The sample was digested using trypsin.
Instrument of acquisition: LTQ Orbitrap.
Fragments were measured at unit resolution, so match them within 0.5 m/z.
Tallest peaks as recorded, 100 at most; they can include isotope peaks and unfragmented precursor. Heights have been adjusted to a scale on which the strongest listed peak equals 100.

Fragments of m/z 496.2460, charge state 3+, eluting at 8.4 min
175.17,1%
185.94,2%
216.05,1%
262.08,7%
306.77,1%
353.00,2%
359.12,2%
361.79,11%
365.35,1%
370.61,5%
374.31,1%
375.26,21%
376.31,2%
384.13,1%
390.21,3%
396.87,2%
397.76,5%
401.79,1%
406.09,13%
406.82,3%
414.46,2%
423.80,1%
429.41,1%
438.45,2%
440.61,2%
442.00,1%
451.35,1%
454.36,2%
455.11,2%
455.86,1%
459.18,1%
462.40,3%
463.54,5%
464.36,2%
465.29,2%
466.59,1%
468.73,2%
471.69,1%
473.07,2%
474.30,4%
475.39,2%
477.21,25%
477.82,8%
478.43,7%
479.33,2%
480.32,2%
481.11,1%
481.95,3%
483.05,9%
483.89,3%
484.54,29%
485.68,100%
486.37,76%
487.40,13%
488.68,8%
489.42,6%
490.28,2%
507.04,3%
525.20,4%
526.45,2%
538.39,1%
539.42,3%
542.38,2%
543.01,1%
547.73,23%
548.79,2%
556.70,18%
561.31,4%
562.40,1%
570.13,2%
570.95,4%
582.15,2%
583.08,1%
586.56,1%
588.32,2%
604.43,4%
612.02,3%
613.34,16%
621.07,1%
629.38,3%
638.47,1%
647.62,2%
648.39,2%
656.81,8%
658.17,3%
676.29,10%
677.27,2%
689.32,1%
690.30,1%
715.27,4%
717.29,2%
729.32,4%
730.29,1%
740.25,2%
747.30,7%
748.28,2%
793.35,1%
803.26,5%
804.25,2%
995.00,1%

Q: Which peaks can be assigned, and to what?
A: 262.08 (y2+); 375.26 (y3+); 474.30 (y4+); 561.31 (y5+); 676.29 (y6+); 747.30 (y7+); 525.20 (b5+); 370.61 (b7++); 406.09 (b8++); 556.70 (b11++); 613.34 (b12++); 656.81 (b13++); 729.32 (y7-H2O+); 361.79 (b7-H2O++); 547.73 (b11-H2O++); 376.31 (y3+ isotope); 475.39 (y4+ isotope); 562.40 (y5+ isotope); 677.27 (y6+ isotope); 730.29 (y7-H2O+ isotope); 748.28 (y7+ isotope)

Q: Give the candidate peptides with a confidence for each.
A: HATTNSQADSVLSR
Assignment confidence: 99%
Competing matches: none close

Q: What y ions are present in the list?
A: y2, y3, y4, y5, y6 and y7.

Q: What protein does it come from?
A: Ysc84 actin-binding domain-containing protein (C0Q88_24850, A0A2N4TJP2, Ralstonia pickettii), residues 50 to 63 (shared; other genes: 1).

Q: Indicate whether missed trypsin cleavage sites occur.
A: Missed sites: 0.

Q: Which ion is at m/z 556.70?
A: Ion b11++ is the peak at m/z 556.70: the first 11 residues (HATTNSQADSV), charge 2+.